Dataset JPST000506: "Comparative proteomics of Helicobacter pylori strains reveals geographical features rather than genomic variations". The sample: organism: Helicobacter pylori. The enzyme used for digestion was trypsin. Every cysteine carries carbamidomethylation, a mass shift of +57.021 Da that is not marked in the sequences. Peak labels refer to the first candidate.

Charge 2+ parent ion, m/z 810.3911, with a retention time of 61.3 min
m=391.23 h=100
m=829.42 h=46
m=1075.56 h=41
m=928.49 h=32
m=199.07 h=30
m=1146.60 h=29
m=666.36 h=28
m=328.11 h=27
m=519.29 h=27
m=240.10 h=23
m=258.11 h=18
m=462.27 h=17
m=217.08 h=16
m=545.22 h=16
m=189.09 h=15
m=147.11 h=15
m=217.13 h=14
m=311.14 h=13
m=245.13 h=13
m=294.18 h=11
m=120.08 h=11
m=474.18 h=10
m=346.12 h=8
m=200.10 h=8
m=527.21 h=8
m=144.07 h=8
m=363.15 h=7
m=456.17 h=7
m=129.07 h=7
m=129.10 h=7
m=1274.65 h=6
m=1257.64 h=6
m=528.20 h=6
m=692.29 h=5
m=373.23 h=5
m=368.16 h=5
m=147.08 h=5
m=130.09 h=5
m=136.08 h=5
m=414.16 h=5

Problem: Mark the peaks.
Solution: [(147.11, "y1 +K"), (294.18, "y2 +F"), (391.23, "y3 +P"), (462.27, "y4 +A"), (519.29, "y5 +G"), (666.36, "y6 +F"), (829.42, "y7 +Y"), (928.49, "y8 +V"), (1075.56, "y9 +F"), (1146.60, "y10 +A"), (1274.65, "y11 +Q"), (217.08, "b2 +DT"), (346.12, "b3 +E"), (474.18, "b4 +Q"), (545.22, "b5 +A"), (692.29, "b6 +F"), (129.10, "y1-H2O"), (130.09, "y1-NH3"), (373.23, "y3-H2O"), (1257.64, "y11-NH3"), (199.07, "b2-H2O"), (328.11, "b3-H2O"), (456.17, "b4-H2O"), (527.21, "b5-H2O"), (528.20, "b5-NH3"), (189.09, "a2"), (129.07, "internal GA"), (200.10, "internal QA"), (217.13, "internal PF-CO"), (240.10, "internal EQ-H2O"), (245.13, "internal PF"), (258.11, "internal EQ"), (368.16, "internal YFG"), (120.08, "immonium F"), (136.08, "immonium Y")]

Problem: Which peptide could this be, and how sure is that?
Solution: DTEQAFVYFGAPFK (confident, 99%)

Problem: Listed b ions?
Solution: b2, b3, b4, b5 and b6.